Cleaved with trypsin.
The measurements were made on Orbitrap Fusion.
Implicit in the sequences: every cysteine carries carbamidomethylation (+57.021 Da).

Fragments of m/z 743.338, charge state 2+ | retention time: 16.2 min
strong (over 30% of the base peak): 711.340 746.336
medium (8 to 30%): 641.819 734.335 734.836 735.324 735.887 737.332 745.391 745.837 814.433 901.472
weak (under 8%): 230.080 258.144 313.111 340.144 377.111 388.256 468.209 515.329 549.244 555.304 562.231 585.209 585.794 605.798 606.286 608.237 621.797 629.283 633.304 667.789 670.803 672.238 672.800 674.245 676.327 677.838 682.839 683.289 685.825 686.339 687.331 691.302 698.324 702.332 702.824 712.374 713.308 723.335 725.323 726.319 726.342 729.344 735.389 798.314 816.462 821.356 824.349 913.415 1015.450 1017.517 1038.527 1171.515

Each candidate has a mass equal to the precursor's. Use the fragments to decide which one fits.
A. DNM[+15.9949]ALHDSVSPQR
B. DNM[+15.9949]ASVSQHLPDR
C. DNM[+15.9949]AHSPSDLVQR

C, namely DNM[+15.9949]AHSPSDLVQR. b and y ions with a match: 4 for A, 4 for B and 9 for C.

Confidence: 0.99
Fragment ions: b2 = 230.08 | b3-CH4SO = 313.11 | b3 = 377.11 | y4 = 515.33 | b5 = 585.21 | b6-CH4SO = 608.24 | b6 = 672.24 | y12(2+) = 685.83 | prec-CH4SO(2+) = 711.34 | prec-H2O(2+) = 734.34 | prec-NH3(2+) = 734.84 | y7 = 814.43 | y8 = 901.47 | y9 = 1038.53